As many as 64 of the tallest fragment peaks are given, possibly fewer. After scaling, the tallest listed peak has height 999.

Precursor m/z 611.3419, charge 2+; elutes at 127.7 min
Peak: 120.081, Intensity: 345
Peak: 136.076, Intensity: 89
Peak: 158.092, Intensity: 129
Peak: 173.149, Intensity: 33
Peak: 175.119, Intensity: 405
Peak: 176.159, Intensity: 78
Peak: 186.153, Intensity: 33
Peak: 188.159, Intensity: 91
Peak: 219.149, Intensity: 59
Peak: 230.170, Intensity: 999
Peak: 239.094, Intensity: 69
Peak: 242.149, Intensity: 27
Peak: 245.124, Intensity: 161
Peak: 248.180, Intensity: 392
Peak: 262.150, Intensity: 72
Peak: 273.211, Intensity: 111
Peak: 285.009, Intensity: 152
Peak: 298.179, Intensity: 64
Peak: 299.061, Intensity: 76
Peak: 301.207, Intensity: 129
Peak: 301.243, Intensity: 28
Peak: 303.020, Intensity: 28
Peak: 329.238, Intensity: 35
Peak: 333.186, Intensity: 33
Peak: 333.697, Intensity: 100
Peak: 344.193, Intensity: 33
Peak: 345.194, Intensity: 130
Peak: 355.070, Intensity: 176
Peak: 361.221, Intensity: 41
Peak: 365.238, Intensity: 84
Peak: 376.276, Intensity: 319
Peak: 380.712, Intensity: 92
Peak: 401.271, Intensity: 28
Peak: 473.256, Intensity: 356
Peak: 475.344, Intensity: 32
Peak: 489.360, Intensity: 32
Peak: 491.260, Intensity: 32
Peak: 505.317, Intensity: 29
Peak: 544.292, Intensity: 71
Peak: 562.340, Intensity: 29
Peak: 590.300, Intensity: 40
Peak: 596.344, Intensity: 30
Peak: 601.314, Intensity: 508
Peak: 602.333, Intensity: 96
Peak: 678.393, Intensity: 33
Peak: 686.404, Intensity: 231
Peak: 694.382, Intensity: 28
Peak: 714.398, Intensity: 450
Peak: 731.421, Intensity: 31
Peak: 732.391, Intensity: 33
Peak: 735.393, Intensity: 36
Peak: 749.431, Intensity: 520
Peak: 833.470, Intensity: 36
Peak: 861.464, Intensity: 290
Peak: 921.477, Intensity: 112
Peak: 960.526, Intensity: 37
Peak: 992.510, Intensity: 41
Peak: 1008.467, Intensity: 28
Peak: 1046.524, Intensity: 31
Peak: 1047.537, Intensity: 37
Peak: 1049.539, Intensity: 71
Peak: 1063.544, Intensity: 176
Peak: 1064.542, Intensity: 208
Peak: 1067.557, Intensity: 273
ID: [TMT6plex]-AGDAGIFVSR (99%)
Mods: a TMT 6/10/11-plex tag on the N-terminus
Formula: C51[13C]4H89N14[15N]O16
Intensity explained: 61%
Backbone bonds with an ion: 8 of 9
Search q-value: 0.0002
Annotation: 120.08 (imm(F)), 158.09 (y1-NH3), 175.12 (y1), 230.17 (tag ion), 242.15 (internal AGI), 245.12 (y2-NH3), 262.15 (y2), 273.21 (a1), 301.21 (b1), 344.19 (y3-NH3), 361.22 (y3), 473.26 (b3), 491.26 (y4-NH3), 544.29 (b4), 601.31 (b5), 602.33 (prec-H2O++), 678.39 (y6), 686.40 (a6), 714.40 (b6), 731.42 (y7-H2O), 749.43 (y7), 833.47 (a7), 861.46 (b7), 921.48 (y9), 960.53 (b8)

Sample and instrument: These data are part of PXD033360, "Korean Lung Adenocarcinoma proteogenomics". Material from Homo sapiens was analysed. Experimental condition: material: lung tissue; clinical group: never-smoker lung adenocarcinoma without EGFR or ALK alteration; extract: tryptic peptides, high-pH reversed-phase fraction, global proteome; fraction: 17. Proteolytic enzyme: trypsin. Spectra from Q Exactive, fragmentation method HCD.